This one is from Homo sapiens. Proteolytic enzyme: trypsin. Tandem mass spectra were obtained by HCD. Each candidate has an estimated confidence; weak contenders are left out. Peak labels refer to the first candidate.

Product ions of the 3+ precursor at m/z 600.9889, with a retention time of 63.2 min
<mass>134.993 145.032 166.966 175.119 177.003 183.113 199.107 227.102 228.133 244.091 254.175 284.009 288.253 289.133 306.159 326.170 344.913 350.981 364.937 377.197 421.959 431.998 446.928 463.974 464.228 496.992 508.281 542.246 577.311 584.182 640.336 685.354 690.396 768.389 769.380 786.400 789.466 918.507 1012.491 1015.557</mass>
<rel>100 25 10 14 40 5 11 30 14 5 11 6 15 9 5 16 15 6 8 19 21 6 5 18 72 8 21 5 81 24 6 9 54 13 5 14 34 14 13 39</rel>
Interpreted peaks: y1 (175.119) | internal-TP (199.107) | internal-PE (227.102) | b3 (228.133) | internal-QD (244.091) | y2-NH3 (289.133) | y2 (306.159) | internal-PEV (326.170) | y3 (377.197) | y4 (464.228) | y9^2 (508.281) | y5 (577.311) | b7 (685.354) | y6 (690.396) | b8-H2O (768.389) | b8-NH3 (769.380) | b8 (786.400) | y7 (789.466) | y8 (918.507) | b10 (1012.491) | y9 (1015.557)
Interpretation: GAVQDTLTPEVLLSAMR
Confidence: 99%
Other contenders: nothing close
Formula: C77H133N21O26S | Monoisotopic mass: 1799.9451 Da | Intensity explained: 59% | Taxon: Homo sapiens | Residues the ladder does not order: G1-V3, Q4-L7